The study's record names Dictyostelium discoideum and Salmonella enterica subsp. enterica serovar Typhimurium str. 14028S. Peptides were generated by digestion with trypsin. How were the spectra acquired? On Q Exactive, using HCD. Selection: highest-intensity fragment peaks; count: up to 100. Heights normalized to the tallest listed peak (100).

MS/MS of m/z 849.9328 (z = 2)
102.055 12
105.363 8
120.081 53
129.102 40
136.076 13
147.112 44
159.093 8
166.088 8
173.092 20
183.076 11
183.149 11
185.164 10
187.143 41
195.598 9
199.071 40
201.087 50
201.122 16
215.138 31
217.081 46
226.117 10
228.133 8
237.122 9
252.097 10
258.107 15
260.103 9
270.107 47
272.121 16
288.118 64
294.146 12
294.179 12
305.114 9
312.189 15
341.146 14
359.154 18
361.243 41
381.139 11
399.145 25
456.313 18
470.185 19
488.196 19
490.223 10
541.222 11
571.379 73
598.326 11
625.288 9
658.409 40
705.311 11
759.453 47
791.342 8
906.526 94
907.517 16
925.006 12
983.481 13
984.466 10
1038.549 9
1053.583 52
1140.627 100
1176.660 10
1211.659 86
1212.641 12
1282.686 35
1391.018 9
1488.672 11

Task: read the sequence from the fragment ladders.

The precursor is at m/z 849.9328, its charge is 2+, and its neutral mass is 1697.851 Da.

y ladder from the C-terminus, baseline water + proton = 19.018:
y1 147.112: +128.094 = K
y3 361.243: +214.131 = tentatively L/I + T, order unknown
y5 571.379: +210.136 = tentatively L/I + P, order unknown
y6 658.409: +87.030 = S
y7 759.453: +101.044 = T
y8 906.526: +147.073 = F
y9 1053.583: +147.057 = F
y10 1140.627: +87.044 = S
y11 1211.659: +71.032 = A
y12 1282.686: +71.027 = A
Last y ion to MH+: 416.17 = a gap of unknown composition

b ladder (N-terminus first), start = proton (1.007):
b2 201.087: +200.080 = tentatively A + E, order unknown
b3 288.118: +87.031 = S
b5 488.196: +200.078 = tentatively A + E, order unknown

Given the precursor mass, the b ion at 288.118 and the y ion at 1282.686 break bonds that are 129.06 apart: E

Partial sequence: [gap 200.080]SEAASFFTS[gap 210.136][gap 214.131]K.

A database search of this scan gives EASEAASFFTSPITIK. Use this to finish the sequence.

200.080 = EA (calculated 200.080)
210.136 = PI (calculated 210.137)
214.131 = TI (calculated 214.132)
Its calculated mass is 1697.851 Da, and the precursor gives 1697.851.

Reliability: near certain
Annotated peaks: 102.06 a1, 120.08 imm F, 129.10 y1-H2O, 147.11 y1, 173.09 a2, 183.08 b2-H2O, 187.14 IT-CO internal, 199.07 SE-H2O internal, 201.09 b2, 215.14 IT internal, 217.08 SE internal, 270.11 b3-H2O, 272.12 EAA internal, 288.12 b3, 294.18 PIT-H2O internal, 312.19 PIT internal, 359.15 ASEA internal, 361.24 y3, 399.15 b4-H2O, 456.31 y4-H2O, 470.19 b5-H2O, 488.20 b5, 541.22 b6-H2O, 571.38 y5, 658.41 y6, 759.45 y7, 906.53 y8, 1053.58 y9, 1140.63 y10, 1211.66 y11, 1282.69 y12